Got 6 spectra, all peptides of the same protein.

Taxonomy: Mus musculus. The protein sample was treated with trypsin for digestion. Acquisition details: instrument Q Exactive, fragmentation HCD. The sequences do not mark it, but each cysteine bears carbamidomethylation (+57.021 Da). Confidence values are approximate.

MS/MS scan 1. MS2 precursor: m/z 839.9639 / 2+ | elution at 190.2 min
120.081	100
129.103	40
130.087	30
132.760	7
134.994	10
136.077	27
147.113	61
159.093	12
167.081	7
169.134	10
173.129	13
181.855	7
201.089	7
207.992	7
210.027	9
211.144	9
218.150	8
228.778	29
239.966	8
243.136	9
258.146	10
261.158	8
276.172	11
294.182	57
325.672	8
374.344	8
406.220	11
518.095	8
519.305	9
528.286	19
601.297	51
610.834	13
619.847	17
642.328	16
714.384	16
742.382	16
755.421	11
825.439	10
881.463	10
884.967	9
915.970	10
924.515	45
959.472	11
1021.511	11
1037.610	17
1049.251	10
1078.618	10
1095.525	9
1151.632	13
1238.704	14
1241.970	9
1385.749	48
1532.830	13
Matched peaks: {"147.113": "y1", "294.182": "y2", "528.286": "y4", "642.328": "y5", "755.421": "y6", "1078.618": "y9", "601.297": "b5", "714.384": "b6", "406.220": "b7++", "924.515": "b8", "1037.610": "b9", "519.305": "b9++", "1151.632": "b10", "619.847": "b11++", "1385.749": "b12", "1532.830": "b13", "129.103": "y1-H2O", "130.087": "y1-NH3", "276.172": "y2-H2O", "610.834": "b11-H2O++", "173.129": "a2", "211.144": "int. LP", "120.081": "imm(F)"}
Interpretation: SIREDLPIINSFFK (0.99)

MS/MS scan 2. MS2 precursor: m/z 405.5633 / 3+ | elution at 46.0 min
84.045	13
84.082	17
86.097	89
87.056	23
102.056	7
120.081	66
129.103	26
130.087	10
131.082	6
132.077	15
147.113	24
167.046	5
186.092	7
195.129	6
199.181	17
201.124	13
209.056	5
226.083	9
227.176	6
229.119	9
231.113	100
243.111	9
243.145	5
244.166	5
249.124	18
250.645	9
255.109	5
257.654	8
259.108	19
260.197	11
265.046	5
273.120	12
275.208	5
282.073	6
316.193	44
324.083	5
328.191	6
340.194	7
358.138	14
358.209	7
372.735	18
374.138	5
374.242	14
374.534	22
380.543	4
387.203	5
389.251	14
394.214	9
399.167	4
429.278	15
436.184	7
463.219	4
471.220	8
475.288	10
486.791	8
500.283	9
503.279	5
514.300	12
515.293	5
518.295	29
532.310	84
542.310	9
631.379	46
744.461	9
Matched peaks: {"147.113": "y1", "275.208": "y2", "389.251": "y3", "195.129": "y3++", "518.295": "y4", "631.379": "y5", "316.193": "y5++", "744.461": "y6", "372.735": "y6++", "429.278": "y7++", "486.791": "y8++", "243.111": "b2", "358.138": "b3", "471.220": "b4", "129.103": "y1-H2O", "130.087": "y1-NH3", "500.283": "y4-H2O", "250.645": "y4-H2O++", "542.310": "y9-NH3++", "226.083": "b2-NH3", "87.056": "a1", "84.045": "imm(E-H2O)", "84.082": "imm(K-NH3)", "86.097": "imm(L/I)", "102.056": "imm(E)"}
Interpretation: NQDLILENKK (0.99)

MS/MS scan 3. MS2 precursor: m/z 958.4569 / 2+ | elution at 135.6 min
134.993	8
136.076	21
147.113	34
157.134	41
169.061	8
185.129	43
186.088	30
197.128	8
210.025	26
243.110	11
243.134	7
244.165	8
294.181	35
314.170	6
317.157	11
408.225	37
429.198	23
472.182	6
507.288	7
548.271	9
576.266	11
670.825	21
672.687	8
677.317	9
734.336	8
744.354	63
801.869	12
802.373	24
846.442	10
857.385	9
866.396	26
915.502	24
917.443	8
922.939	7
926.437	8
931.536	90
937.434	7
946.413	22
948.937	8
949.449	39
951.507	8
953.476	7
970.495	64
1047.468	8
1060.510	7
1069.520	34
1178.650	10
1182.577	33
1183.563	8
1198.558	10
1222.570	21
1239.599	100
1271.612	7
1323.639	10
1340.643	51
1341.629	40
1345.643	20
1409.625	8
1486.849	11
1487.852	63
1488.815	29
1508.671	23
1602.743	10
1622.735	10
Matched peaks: {"147.113": "y1", "294.181": "y2", "408.225": "y3", "507.288": "y4", "970.495": "y7", "1182.577": "y9", "1239.599": "y10", "1340.643": "y11", "670.825": "y11++", "744.354": "y12++", "1602.743": "y13", "801.869": "y13++", "866.396": "y14++", "922.939": "y15++", "185.129": "b2", "314.170": "b3", "429.198": "b4", "576.266": "b5", "677.317": "b6", "734.336": "b7", "946.413": "b9", "1409.625": "b12", "1508.671": "b13", "1622.735": "b14", "953.476": "y7-NH3", "1222.570": "y10-NH3", "857.385": "y14-H2O++", "157.134": "a2", "548.271": "a5", "949.449": "p-H2O++", "243.134": "int. LE"}
Interpretation: ALEDFTGPDCRFVNFK (0.99)

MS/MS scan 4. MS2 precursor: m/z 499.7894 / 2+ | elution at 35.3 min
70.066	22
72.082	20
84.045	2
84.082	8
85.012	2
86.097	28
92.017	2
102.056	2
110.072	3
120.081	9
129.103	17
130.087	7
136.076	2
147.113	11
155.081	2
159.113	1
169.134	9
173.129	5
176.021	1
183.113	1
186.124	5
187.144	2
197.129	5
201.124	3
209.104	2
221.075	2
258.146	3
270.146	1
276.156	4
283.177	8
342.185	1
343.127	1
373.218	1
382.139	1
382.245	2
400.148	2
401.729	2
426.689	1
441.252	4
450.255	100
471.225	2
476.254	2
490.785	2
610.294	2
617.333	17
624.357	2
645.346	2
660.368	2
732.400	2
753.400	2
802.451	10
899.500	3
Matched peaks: {"147.113": "y1", "276.156": "y2", "617.333": "y5", "373.218": "y6++", "802.451": "y7", "401.729": "y7++", "899.500": "y8", "450.255": "y8++", "197.129": "b2", "382.245": "b4", "129.103": "y1-H2O", "130.087": "y1-NH3", "258.146": "y2-H2O", "441.252": "y8-H2O++", "183.113": "b4-NH3++", "169.134": "a2", "490.785": "p-H2O++", "155.081": "int. PG", "186.124": "int. GK", "283.177": "int. PGK", "342.185": "int. PMI", "471.225": "int. PMIE", "624.357": "int. PGKPMI", "70.066": "imm(P)", "72.082": "imm(V)", "84.045": "imm(E-H2O)", "84.082": "imm(K-NH3)", "86.097": "imm(L/I)", "102.056": "imm(E)"}
Interpretation: VPGKPMIEK (0.99)

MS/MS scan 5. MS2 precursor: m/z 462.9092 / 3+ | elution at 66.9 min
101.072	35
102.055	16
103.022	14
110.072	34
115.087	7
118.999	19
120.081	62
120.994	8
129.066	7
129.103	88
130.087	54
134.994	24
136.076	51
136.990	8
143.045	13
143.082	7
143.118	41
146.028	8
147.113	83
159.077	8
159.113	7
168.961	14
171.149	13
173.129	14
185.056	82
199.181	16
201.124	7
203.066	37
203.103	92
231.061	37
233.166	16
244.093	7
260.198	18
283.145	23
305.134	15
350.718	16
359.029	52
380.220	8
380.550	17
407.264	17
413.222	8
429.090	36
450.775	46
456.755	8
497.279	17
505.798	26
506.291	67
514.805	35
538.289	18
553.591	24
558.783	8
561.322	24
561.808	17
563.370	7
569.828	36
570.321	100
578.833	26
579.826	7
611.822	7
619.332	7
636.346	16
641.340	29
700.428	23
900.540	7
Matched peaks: {"147.113": "y1", "260.198": "y2", "407.264": "y3", "563.370": "y4", "700.428": "y5", "350.718": "y5++", "900.540": "y7", "450.775": "y7++", "514.805": "y8++", "578.833": "y9++", "636.346": "y10++", "231.061": "b2", "129.103": "y1-H2O", "130.087": "y1-NH3", "505.798": "y8-H2O++", "506.291": "y8-NH3++", "569.828": "y9-H2O++", "570.321": "y9-NH3++", "203.066": "a2", "173.129": "int. SL-CO", "201.124": "int. SL", "244.093": "int. DQ", "101.072": "imm(Q)", "110.072": "imm(H)", "120.081": "imm(F)"}
Interpretation: DDQQSLHRFLK (0.99)

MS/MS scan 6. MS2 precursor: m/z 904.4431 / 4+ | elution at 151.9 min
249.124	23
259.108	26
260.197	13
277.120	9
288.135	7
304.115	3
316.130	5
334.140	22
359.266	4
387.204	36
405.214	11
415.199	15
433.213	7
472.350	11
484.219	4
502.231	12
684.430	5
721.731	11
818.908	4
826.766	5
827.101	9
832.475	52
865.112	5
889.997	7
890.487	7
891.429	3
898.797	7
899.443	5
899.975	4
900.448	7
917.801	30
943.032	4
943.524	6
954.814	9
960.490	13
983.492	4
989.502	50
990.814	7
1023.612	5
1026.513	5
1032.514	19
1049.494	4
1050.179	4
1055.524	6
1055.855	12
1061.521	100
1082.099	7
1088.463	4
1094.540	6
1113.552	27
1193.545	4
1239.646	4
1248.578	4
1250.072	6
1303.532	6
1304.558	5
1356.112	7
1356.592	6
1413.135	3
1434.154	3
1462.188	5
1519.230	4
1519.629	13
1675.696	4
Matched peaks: {"260.197": "y2", "359.266": "y3", "472.350": "y4", "684.430": "y6", "1023.612": "y9", "832.475": "y15++", "889.997": "y16++", "1082.099": "y19++", "721.731": "y19+++", "1239.646": "y22++", "826.766": "y22+++", "865.112": "y23+++", "898.797": "y24+++", "917.801": "y25+++", "960.490": "y26+++", "989.502": "y27+++", "1032.514": "y28+++", "1061.521": "y29+++", "1094.540": "y30+++", "1113.552": "y31+++", "277.120": "b2", "334.140": "b3", "433.213": "b4", "259.108": "b2-H2O", "316.130": "b3-H2O", "415.199": "b4-H2O", "502.231": "b5-H2O", "249.124": "a2", "405.214": "a4", "304.115": "int. SES", "484.219": "int. RDDP", "827.101": "y22+++ isotope"}
Interpretation: EFGVSESQGTDAEDLRDDPSRQATPEIPDIVLK (0.99)

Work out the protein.
Transport and Golgi organization protein 1 homolog (Mia3, Q8BI84).